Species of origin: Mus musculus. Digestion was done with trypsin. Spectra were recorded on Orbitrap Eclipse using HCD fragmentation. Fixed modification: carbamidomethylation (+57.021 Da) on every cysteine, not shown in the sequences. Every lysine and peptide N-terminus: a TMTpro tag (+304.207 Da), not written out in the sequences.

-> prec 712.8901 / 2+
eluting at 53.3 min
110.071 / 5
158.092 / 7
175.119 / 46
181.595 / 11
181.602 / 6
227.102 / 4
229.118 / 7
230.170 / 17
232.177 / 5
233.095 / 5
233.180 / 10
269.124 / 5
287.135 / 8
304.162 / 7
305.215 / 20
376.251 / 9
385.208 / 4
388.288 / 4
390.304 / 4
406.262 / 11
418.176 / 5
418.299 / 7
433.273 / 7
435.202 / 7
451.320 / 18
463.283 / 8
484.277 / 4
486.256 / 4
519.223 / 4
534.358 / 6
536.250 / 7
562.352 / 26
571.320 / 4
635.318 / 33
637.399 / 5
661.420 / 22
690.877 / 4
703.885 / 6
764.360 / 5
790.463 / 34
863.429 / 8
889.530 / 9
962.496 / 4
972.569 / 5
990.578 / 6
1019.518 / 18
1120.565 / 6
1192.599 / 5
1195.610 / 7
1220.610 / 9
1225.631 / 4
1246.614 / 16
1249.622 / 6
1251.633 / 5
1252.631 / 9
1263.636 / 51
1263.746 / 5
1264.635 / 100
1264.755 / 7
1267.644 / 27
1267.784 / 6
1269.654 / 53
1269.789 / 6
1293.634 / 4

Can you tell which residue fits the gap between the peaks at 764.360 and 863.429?
gap=99.069; residue=valine (V); residue mass=99.068

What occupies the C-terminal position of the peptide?
The residue is arginine (R).

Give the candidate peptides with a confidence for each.
TGVVEVTMER
ID confidence: 99%

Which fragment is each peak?
y(1) at 175.119; y(2) at 304.162; y(3) at 435.202; y(4) at 536.250; y(5) at 635.318; y(6) at 764.360; y(7) at 863.429; y(8) at 962.496; y(9) at 1019.518; b(1) at 406.262; b(2) at 463.283; b(3) at 562.352; b(4) at 661.420; b(5) at 790.463; b(6) at 889.530; b(7) at 990.578; y(1)-NH3 at 158.092; y(2)-NH3 at 287.135; y(3)-NH3 at 418.176; y(4)-NH3 at 519.223; b(7)-H2O at 972.569; a(3) at 534.358; parent-H2O 2+ at 703.885; internal GVVE at 385.208; whole tag at 305.215

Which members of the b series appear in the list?
b1, b2, b3, b4, b5, b6 and b7.

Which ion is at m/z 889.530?
At m/z 889.530 the ion is b(6), which denotes the first 6 residues (TGVVEV), charge 1+.